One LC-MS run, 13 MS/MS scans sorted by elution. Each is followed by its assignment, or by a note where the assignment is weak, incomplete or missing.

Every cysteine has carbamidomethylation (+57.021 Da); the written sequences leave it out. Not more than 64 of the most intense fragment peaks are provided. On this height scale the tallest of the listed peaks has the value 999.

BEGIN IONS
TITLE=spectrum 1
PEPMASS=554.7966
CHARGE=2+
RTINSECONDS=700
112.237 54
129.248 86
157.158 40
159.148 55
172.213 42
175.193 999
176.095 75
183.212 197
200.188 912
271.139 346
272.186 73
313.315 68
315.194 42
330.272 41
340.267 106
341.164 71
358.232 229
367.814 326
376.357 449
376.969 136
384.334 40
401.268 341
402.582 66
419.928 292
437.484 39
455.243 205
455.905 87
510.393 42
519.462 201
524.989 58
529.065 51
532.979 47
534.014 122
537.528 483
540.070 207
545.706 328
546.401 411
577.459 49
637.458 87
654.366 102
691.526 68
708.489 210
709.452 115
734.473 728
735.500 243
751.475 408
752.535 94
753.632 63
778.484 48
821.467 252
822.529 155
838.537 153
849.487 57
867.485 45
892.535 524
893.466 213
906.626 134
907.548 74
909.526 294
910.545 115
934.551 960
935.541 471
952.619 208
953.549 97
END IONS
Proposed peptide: AQASPPRPER (very likely, 90%)
Mods: none; Calculated monoisotopic mass: 1107.5785 Da; Measured neutral mass: 1107.579 Da
Matched peaks: y5 654.37 | y8 2+ 455.24 | b3 271.14

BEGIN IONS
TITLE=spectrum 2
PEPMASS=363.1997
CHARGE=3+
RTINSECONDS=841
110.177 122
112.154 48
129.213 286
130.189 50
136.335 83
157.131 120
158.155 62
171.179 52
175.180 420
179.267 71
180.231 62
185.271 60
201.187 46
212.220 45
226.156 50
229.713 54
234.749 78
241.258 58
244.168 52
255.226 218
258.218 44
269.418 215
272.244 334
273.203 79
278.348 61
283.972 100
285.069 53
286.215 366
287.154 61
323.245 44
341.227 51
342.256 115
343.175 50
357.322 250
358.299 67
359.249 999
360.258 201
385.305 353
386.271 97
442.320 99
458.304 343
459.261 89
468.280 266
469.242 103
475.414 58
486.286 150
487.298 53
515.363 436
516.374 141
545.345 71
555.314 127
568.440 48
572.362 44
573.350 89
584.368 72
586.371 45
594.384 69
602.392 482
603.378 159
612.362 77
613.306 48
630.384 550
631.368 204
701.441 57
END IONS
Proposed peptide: REVTSGVSPR (toss-up, 60%) / something unlisted (toss-up, 40%)
Measured neutral mass: 1086.577 Da
Matched peaks: b5 2+ 287.15 | b4-NH3 469.24 | b6-NH3 613.31

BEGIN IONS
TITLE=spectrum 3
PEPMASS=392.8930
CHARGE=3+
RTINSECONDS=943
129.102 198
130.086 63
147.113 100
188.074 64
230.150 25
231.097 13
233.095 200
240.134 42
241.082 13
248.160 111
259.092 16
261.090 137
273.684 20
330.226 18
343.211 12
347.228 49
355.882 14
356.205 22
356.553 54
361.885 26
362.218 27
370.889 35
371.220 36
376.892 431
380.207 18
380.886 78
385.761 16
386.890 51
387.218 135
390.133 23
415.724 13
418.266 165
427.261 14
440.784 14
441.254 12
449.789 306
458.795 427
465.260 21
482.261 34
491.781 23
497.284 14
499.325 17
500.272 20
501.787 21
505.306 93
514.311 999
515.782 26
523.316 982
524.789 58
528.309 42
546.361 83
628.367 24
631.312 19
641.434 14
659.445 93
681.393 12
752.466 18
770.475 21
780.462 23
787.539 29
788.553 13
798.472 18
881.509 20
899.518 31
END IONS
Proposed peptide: MEEKLKAVTK (near certain, 99%)
Mods: none; Calculated monoisotopic mass: 1175.6584 Da; Measured neutral mass: 1175.657 Da
Matched peaks: y1 147.11 | y2 248.16 | y3 347.23 | y4 418.27 | y5 546.36 | y5 2+ 273.68 | y6 659.45 | y6 2+ 330.23 | y7 787.54 | y8 2+ 458.80 | y9 2+ 523.32 | b2 261.09 | b3 390.13 | b5 631.31 | b6 2+ 380.21 | b7 2+ 415.72 | b8 2+ 465.26 | b9 2+ 515.78 | y1-H2O 129.10 | y1-NH3 130.09 | y2-H2O 230.15 | y6-H2O 641.43 | y7-NH3 2+ 385.76 | y8-H2O 2+ 449.79 | y9-H2O 2+ 514.31 | a2 233.10 | p-H2O 3+ 386.89 | p-NH3 3+ 387.22 | int(EE-CO) 231.10 | int(EE-H2O) 241.08 | int(EE) 259.09 | int(EKLK) 499.33 | int(EEKL) 500.27

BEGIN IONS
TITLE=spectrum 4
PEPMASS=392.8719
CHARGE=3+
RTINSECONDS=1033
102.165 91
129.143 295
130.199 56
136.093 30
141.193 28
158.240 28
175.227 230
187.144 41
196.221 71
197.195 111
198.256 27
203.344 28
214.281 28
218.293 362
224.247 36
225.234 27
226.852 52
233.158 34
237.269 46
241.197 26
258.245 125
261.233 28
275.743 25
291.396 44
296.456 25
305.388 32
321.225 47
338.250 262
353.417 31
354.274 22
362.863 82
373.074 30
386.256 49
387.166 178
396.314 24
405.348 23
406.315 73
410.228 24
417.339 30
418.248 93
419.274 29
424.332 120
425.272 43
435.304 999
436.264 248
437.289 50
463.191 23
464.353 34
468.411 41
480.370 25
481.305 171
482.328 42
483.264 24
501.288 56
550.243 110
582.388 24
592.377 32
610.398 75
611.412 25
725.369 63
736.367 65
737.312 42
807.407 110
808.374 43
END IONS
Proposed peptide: QLKAGEDPYR (toss-up, 60%) / something unlisted (toss-up, 40%)
Measured neutral mass: 1175.594 Da
Matched peaks: no assignments

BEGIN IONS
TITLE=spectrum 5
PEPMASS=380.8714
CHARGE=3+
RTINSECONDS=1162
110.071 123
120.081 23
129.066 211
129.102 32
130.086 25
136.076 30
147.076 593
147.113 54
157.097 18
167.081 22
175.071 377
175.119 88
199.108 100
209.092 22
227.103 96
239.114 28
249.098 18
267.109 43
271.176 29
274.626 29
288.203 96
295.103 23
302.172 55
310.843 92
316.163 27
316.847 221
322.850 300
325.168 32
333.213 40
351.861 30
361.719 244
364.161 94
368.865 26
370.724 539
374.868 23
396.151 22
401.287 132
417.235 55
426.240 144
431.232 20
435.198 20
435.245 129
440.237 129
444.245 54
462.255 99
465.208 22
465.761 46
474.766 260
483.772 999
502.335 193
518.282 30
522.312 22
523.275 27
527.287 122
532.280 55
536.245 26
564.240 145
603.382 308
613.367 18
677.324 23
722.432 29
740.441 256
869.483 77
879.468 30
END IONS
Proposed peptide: SSPEHTTILR (near certain, 99%)
Mods: none; Calculated monoisotopic mass: 1139.5935 Da; Measured neutral mass: 1139.592 Da
Matched peaks: y1 175.12 | y2 288.20 | y3 401.29 | y4 502.34 | y5 603.38 | y6 740.44 | y6 2+ 370.72 | y7 869.48 | y7 2+ 435.25 | y8 2+ 483.77 | y8 3+ 322.85 | y9 2+ 527.29 | y9 3+ 351.86 | b2 175.07 | y2-NH3 271.18 | y6-H2O 722.43 | y6-H2O 2+ 361.72 | y7-H2O 2+ 426.24 | y8-H2O 2+ 474.77 | y9-H2O 2+ 518.28 | a2 147.08 | p-H2O 3+ 374.87 | int(PE-CO) 199.11 | int(PE-H2O) 209.09 | int(PE) 227.10 | int(HT) 239.11 | int(EH-H2O) 249.10 | int(EH) 267.11 | int(PEH) 364.16 | int(PEHT) 465.21 | immonium H 110.07

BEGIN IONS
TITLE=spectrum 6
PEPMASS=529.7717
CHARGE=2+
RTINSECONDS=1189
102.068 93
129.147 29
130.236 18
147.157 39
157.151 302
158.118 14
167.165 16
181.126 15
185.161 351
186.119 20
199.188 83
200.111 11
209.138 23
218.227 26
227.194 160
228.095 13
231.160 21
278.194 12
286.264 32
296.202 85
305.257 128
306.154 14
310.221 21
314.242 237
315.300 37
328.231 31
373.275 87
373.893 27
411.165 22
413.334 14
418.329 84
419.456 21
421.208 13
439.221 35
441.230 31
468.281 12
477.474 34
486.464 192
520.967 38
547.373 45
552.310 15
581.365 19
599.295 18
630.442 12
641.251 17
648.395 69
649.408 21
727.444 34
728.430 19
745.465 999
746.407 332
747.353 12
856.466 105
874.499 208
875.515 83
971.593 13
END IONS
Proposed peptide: SPEPTEISAK (toss-up, 60%) / something unlisted (toss-up, 40%)
Measured neutral mass: 1057.529 Da
Matched peaks: no assignments

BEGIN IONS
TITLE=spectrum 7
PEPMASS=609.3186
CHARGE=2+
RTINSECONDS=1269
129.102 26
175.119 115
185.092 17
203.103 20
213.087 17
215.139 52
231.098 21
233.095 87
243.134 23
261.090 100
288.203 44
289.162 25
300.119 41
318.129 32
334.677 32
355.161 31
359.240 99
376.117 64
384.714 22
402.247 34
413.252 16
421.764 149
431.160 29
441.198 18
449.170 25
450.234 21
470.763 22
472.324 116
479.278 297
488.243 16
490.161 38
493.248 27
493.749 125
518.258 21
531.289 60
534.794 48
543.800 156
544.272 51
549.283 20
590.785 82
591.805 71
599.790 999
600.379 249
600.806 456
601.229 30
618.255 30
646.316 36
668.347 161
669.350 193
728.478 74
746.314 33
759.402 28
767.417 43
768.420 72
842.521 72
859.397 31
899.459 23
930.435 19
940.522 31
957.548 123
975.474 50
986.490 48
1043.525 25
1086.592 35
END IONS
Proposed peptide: MEDNKQLALR (near certain, 99%)
Mods: none; Calculated monoisotopic mass: 1216.6234 Da; Measured neutral mass: 1216.623 Da
Matched peaks: y1 175.12 | y2 288.20 | y3 359.24 | y4 472.32 | y5 600.38 | y6 728.48 | y7 842.52 | y7 2+ 421.76 | y8 957.55 | y8 2+ 479.28 | y9 1086.59 | y9 2+ 543.80 | b2 261.09 | b3 376.12 | b4 490.16 | b5 618.26 | b6 746.31 | b7 859.40 | b8 930.44 | b9 1043.53 | y7-NH3 2+ 413.25 | y8-NH3 940.52 | y8-NH3 2+ 470.76 | y9-H2O 2+ 534.79 | b5-NH3 601.23 | a2 233.10 | p-NH3 2+ 600.81
Apparently also in the isolation window: ETSMVHELNR, charge 2, m/z 608.29; its peaks: b2 231.10 | y2 289.16 | b3 318.13 | y3 402.25 | b4 449.17 | y4 531.29 | y5 668.35 | y6 767.42

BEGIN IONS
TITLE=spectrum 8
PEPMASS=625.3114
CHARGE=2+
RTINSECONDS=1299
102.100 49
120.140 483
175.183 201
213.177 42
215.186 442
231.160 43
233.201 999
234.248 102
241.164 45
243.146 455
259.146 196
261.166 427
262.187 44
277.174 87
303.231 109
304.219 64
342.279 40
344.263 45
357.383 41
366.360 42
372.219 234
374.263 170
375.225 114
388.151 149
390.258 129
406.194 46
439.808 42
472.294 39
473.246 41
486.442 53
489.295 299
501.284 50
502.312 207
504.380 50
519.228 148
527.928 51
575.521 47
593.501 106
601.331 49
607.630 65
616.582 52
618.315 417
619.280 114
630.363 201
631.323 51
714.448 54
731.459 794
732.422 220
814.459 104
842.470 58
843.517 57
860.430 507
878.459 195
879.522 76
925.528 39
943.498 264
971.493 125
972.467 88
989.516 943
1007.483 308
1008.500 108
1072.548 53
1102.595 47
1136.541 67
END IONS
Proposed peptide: FLEETQQAQR (toss-up, 60%) / something unlisted (toss-up, 40%)
Measured neutral mass: 1248.608 Da
Matched peaks: y7 860.43 | b2-H2O 243.15

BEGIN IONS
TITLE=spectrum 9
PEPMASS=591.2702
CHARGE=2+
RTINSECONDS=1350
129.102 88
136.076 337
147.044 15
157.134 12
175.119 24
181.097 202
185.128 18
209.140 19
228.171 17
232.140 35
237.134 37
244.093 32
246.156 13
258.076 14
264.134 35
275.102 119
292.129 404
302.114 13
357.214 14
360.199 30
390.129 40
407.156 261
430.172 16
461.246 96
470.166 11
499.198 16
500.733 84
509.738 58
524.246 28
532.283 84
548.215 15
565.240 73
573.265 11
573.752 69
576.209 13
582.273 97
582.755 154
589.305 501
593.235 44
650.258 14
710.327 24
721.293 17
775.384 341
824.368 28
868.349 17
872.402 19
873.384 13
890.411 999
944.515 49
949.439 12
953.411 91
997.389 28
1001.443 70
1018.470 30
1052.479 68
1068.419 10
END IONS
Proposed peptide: YQDWGATNAR (near certain, 99%)
Mods: none; Calculated monoisotopic mass: 1180.5261 Da; Measured neutral mass: 1180.526 Da
Matched peaks: y1 175.12 | y2 246.16 | y3 360.20 | y4 461.25 | y5 532.28 | y6 589.31 | y7 775.38 | y8 890.41 | y9 1018.47 | y9 2+ 509.74 | b2 292.13 | b3 407.16 | b4 593.24 | b5 650.26 | b6 721.29 | y8-H2O 872.40 | y8-NH3 873.38 | y9-NH3 1001.44 | y9-H2O 2+ 500.73 | b2-NH3 275.10 | b3-NH3 390.13 | b4-NH3 576.21 | a2 264.13 | a4 565.24 | p-NH3 2+ 582.76 | int(QD) 244.09 | int(DW) 302.11 | int(QDW) 430.17 | immonium Y 136.08

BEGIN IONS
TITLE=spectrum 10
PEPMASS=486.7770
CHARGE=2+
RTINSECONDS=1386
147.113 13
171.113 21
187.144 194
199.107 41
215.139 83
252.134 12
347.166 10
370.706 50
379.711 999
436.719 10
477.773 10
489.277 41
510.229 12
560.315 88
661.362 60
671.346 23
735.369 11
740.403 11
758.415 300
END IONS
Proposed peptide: TLPTAGTVGR (very likely, 90%)
Mods: none; Calculated monoisotopic mass: 971.5400 Da; Measured neutral mass: 971.539 Da
Matched peaks: y5 489.28 | y6 560.32 | y7 661.36 | y8 758.42 | y8 2+ 379.71 | b2 215.14 | y8-H2O 740.40 | y8-H2O 2+ 370.71 | a2 187.14 | p-H2O 2+ 477.77 | int(PT-CO) 171.11 | int(PT) 199.11

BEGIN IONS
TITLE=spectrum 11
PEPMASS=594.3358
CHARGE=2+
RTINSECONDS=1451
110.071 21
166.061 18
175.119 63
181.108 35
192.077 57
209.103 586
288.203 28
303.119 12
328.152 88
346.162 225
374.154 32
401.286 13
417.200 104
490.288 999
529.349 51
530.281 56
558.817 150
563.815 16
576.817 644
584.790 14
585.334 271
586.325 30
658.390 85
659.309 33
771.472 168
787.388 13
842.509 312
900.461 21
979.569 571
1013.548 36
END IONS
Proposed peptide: AHHALEQLIR (near certain, 99%)
Mods: none; Calculated monoisotopic mass: 1186.6571 Da; Measured neutral mass: 1186.657 Da
Matched peaks: y1 175.12 | y2 288.20 | y3 401.29 | y4 529.35 | y5 658.39 | y6 771.47 | y7 842.51 | y8 979.57 | y8 2+ 490.29 | y9 2+ 558.82 | b2 209.10 | b3 346.16 | b4 417.20 | b5 530.28 | b7 787.39 | b8 900.46 | b9 1013.55 | b3-H2O 328.15 | a2 181.11 | p-H2O 2+ 585.33 | immonium H 110.07

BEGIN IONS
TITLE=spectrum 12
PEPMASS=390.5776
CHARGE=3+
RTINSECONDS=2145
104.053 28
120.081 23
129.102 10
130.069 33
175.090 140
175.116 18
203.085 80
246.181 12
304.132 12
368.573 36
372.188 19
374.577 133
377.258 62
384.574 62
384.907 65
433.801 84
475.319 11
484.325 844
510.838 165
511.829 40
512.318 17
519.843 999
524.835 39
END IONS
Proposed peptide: MATLLRPVLR (near certain, 99%)
Mods: none; Calculated monoisotopic mass: 1168.7114 Da; Measured neutral mass: 1168.711 Da
Matched peaks: y1 175.12 | y4 484.33 | y6 2+ 377.26 | y7 2+ 433.80 | y9 2+ 519.84 | b2 203.09 | b3 304.13 | y8-H2O 2+ 475.32 | y9-H2O 2+ 510.84 | a2 175.09 | p-H2O 3+ 384.57 | p-NH3 3+ 384.91 | immonium M 104.05

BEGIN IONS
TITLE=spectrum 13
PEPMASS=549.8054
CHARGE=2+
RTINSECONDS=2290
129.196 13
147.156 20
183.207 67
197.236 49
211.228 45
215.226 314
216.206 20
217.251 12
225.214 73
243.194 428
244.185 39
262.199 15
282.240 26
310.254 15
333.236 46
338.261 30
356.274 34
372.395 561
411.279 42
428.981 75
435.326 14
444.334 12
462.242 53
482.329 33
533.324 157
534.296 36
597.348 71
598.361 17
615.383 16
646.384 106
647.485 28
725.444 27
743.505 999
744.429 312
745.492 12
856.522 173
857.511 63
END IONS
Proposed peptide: ELLPLAEADK (toss-up, 60%) / something unlisted (toss-up, 40%)
Measured neutral mass: 1097.596 Da
Matched peaks: no assignments

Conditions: Recorded for this sample: run type: standard. Spectra were acquired by HCD fragmentation. Source: synthetic peptides.